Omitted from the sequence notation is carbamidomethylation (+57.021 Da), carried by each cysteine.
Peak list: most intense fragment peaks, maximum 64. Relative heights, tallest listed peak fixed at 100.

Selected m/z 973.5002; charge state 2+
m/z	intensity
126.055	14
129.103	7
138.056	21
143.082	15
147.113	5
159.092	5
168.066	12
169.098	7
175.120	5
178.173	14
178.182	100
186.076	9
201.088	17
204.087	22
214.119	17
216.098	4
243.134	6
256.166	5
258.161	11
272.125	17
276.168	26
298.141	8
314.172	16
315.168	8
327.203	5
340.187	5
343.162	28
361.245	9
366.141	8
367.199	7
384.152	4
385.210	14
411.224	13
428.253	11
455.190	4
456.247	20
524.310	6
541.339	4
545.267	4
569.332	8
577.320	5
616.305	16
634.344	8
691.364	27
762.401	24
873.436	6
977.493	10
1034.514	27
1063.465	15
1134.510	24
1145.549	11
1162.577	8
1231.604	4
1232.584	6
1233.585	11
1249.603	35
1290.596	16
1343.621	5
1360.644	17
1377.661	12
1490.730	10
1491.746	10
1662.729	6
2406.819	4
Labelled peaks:
147.113  y1 +K
361.245  y3 +TL
577.320  y5 +SQ(deam)
634.344  y6 +G
691.364  y7 +G
762.401  y8 +A
977.493  y10 +SQ
1034.514  y11 +G
1162.577  y12 +Q
1249.603  y13 +S
1377.661  y14 +Q
143.082  b2 +AA
214.119  b3 +A
343.162  b4 +E
456.247  b5 +L
569.332  b6 +L
129.103  y1-H2O
873.436  y9-NH3
1145.549  y12-NH3
1231.604  y13-H2O
1232.584  y13-NH3
616.305  y13-H2O 2+
1360.644  y14-NH3
315.168  a4
428.253  a5
541.339  a6
272.125  int AAE
314.172  int AEL
385.210  int AAEL
Likeliest peptide: AAAELLQSQGSQAGGSQ(deam)TLK, 98%
Monoisotopic mass: 1944.9752 Da
Matched intensity: 47%
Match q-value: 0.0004
Organism: Mus musculus
Precursor neutral mass: 1944.986 Da

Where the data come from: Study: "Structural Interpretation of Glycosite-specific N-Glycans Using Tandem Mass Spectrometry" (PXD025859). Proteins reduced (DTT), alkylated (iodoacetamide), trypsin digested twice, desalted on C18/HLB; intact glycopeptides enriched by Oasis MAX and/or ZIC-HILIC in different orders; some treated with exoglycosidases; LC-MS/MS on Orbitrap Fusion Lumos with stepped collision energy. Recorded for this sample: organism: Mus musculus; material: brain; treatment: fucosidase. The proteins were cleaved with trypsin. Setup: Orbitrap Fusion Lumos, HCD.